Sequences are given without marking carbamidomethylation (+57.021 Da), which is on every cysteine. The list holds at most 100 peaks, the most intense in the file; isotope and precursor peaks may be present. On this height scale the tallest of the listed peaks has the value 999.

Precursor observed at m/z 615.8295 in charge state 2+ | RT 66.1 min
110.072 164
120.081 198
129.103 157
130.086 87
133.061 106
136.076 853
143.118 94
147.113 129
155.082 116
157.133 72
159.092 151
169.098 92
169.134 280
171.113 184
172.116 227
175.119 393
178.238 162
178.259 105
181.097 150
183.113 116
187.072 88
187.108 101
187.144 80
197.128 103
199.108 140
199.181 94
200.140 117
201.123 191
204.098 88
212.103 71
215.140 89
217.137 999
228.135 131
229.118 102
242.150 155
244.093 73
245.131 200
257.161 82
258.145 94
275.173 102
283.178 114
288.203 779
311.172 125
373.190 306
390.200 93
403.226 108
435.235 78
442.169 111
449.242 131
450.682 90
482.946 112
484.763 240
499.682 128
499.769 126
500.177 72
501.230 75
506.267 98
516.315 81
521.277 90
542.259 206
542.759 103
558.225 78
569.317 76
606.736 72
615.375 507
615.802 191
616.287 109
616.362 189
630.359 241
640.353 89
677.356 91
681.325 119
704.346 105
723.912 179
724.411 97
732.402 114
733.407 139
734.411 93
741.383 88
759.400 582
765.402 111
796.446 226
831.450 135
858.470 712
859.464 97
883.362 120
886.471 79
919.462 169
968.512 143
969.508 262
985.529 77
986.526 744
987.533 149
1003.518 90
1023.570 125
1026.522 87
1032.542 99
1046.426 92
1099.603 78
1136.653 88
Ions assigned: 175.119 (y1), 217.137 (a2), 245.131 (b2), 288.203 (y2), 373.190 (b3), 403.226 (y3), 484.763 (y8-H2O^2), 516.315 (y4), 630.359 (y5), 741.383 (y6-H2O), 759.400 (y6), 858.470 (y7), 968.512 (y8-H2O), 969.508 (y8-NH3), 986.526 (y8), 987.533 (y8 isotope), 1099.603 (y9)
Proposed peptides:
1. MIQVENLDIR, 99%
PTMs: none
Formula: C52H91N15O17S
Calculated mass: 1229.6438 Da
Error: +0.5 ppm
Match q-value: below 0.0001
Observed mass: 1229.644 Da
Order not fixed by the main ion series: none
Apparently also in the isolation window: MAPVPGGVINIGVAHGSLR [z=3] - 569.317 (y5), 640.353 (y6), 796.446 (y8), 1023.570 (y10), 1136.653 (y11)

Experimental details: Species: Moorella thermoacetica ATCC 39073. Conditions of this sample: strain: ATCC 39073. Protein digestion was performed with trypsin. The spectra come from Orbitrap Fusion Lumos, and fragmentation was by HCD.